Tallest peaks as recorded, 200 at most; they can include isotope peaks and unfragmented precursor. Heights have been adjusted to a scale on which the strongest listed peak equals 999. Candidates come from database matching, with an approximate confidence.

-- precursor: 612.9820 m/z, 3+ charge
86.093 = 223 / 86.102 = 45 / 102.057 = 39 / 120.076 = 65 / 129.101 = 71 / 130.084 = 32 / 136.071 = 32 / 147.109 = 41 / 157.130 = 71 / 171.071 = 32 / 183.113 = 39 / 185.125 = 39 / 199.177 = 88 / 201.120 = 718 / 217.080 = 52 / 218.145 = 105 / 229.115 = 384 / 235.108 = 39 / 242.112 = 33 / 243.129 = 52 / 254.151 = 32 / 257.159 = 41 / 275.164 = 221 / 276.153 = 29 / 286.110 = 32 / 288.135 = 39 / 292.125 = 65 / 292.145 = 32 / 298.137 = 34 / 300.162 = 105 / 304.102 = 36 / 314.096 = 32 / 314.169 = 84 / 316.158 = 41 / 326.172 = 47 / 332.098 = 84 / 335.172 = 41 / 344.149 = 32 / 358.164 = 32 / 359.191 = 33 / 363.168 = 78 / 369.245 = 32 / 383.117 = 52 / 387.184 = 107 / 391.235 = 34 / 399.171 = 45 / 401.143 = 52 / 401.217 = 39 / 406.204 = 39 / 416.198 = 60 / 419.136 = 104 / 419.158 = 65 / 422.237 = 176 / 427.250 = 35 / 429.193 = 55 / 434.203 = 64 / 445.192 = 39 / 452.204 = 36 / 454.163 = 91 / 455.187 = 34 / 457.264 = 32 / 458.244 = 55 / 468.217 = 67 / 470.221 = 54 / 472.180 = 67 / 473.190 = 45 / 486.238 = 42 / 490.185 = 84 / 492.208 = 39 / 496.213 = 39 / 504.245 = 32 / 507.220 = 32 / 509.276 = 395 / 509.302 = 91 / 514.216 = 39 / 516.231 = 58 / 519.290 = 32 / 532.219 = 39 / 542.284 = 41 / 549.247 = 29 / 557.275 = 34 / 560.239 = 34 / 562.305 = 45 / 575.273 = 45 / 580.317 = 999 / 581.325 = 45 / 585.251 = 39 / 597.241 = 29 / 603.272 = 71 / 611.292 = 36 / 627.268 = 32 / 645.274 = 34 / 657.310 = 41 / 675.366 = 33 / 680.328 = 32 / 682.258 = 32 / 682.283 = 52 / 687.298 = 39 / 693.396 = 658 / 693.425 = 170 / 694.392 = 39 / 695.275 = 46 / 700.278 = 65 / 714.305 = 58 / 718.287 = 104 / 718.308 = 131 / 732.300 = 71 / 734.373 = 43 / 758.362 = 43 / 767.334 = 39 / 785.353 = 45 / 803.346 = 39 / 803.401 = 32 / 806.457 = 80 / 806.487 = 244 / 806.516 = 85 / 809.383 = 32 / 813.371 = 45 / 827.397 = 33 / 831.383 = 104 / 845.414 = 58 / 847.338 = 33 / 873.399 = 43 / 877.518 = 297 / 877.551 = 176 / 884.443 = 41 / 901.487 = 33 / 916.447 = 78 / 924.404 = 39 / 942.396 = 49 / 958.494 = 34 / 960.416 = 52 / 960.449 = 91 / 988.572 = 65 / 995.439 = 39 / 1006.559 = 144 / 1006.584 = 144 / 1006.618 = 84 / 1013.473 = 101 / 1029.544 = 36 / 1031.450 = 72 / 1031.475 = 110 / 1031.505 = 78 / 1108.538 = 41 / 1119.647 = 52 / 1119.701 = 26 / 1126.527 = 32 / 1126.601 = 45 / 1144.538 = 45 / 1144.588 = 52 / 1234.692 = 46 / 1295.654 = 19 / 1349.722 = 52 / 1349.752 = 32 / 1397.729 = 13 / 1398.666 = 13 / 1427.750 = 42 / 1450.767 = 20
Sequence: DLASTDDIEALIASFGAK
Probability correct: 0.99
PTMs: none
Formula: C80H129N19O30
Calculated monoisotopic mass: 1835.9153 Da
Bond coverage: 13 of 17
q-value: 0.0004
Taxon: Helicobacter pylori
Residues the ladder does not order: D1-L2, F15-K18
Fragment ions:
129.101  y1-H2O
201.120  a2
229.115  b2
235.108  internal-SF
300.162  b3
344.149  internal-DDI
358.164  internal-DIE
359.191  a4
363.168  internal-ASFG
387.184  b4
422.237  y4
445.192  internal-TDDI
470.221  b5-H2O
473.190  internal-DDIE
509.276  y5
562.305  y6-H2O
575.273  a6
580.317  y6
581.325  y6 isotope
585.251  b6-H2O
603.272  b6
675.366  y13(2+)
693.396  y7
700.278  b7-H2O
718.287  b7
806.487  y8
813.371  b8-H2O
831.383  b8
877.518  y9
942.396  b9-H2O
960.416  b9
1006.559  y10
1031.450  b10
1119.647  y11
1126.527  b11-H2O
1144.538  b11
1234.692  y12
1349.722  y13
1450.767  y14

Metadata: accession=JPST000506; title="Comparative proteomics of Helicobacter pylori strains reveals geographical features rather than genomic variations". Sample details: organism: Helicobacter pylori. Proteins were proteolysed with trypsin.